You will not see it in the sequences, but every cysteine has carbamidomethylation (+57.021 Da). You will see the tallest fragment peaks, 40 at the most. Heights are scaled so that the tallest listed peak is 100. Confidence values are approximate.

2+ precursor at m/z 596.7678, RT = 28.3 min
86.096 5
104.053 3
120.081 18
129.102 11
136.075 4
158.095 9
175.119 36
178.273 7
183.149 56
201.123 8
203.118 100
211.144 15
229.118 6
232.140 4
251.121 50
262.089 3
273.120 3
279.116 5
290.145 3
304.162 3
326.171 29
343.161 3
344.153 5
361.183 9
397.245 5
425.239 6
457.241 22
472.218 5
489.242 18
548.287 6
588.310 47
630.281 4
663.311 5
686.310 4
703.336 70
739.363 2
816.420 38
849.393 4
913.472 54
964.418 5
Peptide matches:
1) VEDWDLMER - 90%
Modifications: none
Error: -1.7 ppm
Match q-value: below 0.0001
Organism: Homo sapiens
Peptide ends: one end was not made by the enzyme
Stretches of unproven order: V1-E2, L6-M7
Assigned peaks:
- 175.119: y1
- 304.162: y2
- 548.287: y4
- 663.311: y5
- 849.393: y6
- 964.418: y7
- 229.118: b2
- 201.123: a2
- 86.096: immonium L/I
- 104.053: immonium M

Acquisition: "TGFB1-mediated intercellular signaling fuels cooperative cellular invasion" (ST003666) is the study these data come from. The sample was taken from Homo sapiens. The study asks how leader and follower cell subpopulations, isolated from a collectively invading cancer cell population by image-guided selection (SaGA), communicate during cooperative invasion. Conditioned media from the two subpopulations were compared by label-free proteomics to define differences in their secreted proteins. Recorded for this sample: material: conditioned medium; strain: leader subpopulation. The enzyme used for digestion was trypsin. Fragmentation was carried out by HCD, with Thermo Orbitrap Fusion Lumos Tribrid as the instrument.